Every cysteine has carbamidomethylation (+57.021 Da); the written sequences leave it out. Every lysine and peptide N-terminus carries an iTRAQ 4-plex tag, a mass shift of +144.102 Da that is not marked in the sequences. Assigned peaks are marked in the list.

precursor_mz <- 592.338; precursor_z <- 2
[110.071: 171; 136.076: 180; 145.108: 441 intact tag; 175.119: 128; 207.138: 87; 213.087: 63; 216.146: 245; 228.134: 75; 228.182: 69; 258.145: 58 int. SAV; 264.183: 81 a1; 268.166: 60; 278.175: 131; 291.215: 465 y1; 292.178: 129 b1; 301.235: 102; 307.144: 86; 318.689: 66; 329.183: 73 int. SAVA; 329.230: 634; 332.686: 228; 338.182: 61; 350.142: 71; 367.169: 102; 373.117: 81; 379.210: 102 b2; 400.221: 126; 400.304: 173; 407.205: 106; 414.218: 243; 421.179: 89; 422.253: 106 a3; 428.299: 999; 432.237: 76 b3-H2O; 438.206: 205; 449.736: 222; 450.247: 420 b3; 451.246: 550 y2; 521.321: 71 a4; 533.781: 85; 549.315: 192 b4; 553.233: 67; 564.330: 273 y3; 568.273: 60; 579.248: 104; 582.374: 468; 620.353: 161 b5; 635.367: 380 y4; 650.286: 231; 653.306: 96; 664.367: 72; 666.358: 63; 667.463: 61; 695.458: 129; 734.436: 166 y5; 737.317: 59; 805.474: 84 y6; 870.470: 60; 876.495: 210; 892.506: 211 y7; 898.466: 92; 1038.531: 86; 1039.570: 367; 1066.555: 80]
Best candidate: FSAVALCK [99%]
PTMs: only the fixed ones | Chemical formula: C48[13C]6H90N12[15N]2O13S | Share of listed intensity explained: 36% | Cleavages seen: 7 of 7 | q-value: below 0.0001 | Protein: Ubiquitin carboxyl-terminal hydrolase isozyme L1 (Uchl1, Q9R0P9) | Precursor neutral mass: 1182.661 Da | Order not shown by the fragments: none

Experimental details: Species of origin: Mus musculus. Recorded for this sample: material: sperm; itraq mix: Cmtm4 knockout and wild type. The protease used was trypsin. Instrument: Q Exactive.